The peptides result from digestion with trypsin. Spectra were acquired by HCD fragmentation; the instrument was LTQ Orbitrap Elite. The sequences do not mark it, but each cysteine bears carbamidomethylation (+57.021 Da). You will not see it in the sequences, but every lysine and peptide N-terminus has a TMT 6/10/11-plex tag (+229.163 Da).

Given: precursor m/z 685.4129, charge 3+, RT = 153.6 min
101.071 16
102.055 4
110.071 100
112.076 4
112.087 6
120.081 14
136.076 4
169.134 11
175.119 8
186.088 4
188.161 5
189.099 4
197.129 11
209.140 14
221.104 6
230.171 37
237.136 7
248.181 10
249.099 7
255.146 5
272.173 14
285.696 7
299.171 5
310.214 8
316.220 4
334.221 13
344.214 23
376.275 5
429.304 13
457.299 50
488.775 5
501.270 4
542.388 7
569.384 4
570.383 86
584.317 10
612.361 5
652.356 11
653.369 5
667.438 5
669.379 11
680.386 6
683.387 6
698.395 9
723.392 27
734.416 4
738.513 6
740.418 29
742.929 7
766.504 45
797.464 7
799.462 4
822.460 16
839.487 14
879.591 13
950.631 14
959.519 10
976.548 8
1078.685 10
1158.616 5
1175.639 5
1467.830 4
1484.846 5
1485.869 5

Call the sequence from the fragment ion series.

The precursor sits at m/z 685.4129 with charge 3+, so the neutral mass is 2053.217 Da.

y-ion series, C-terminus onward, starting at 19.018 (water plus a proton):
y1 175.119: +156.101 = R
y2 272.173: +97.054 = P
y? 612.361: +340.188 = a gap, left open
y? 669.379: +57.018 = G
y? 740.418: +71.039 = A
y? 839.487: +99.069 = V
y? 976.548: +137.061 = H
y? 1175.639: +199.091 = maybe A + Q; order not shown
y? 1484.846: +309.207 = a gap, left open
Gap from the last y ion to MH+: 569.38 = a gap, left open

The b ions, taken from the N-terminus, build up from a proton (1.007):
b1 344.214: +343.207 = N with the terminal +229.16
b2 457.299: +113.085 = L/I
b3 570.383: +113.084 = L/I
b4 667.438: +97.055 = P
b5 766.504: +99.066 = V
b6 879.591: +113.087 = L/I
b7 950.631: +71.040 = A
b8 1078.685: +128.054 = Q

Sequence with mass gaps: NLLPVLAQHVAG<gap 340.188>PR. Each L may be isoleucine.

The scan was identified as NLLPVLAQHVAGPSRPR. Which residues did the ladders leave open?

- PSR: calculated 340.186, observed 340.188
Whole peptide: calculated 2053.211 Da, measured 2053.217.

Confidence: 99%
Annotation: imm. H 110.071; b3 570.383; b2 457.299; b5 766.504; intact tag 230.171; y7 740.418; y7-NH3 723.392; b1 344.214; imm. Q 101.071; y8-NH3 822.460; y2 272.173; y8 839.487; b7 950.631; HV-CO internal 209.140; a2 429.304; b6 879.591; y6 669.379; PV-CO internal 169.134; y6-NH3 652.356; PV internal 197.129; b8 1078.685; y9-NH3 959.519; y1 175.119; LPV internal 310.214; y9 976.548; HV internal 237.136; y14++ 742.929; a3 542.388; a5 738.513; imm. R-NH3 112.087; b4 667.438; y5 612.361; y2-NH3 255.146; y9++ 488.775; y14 1484.846; y11-NH3 1158.616; y11 1175.639; y14-NH3 1467.830; a1 316.220; y15++ 799.462; y14-NH3++ 734.416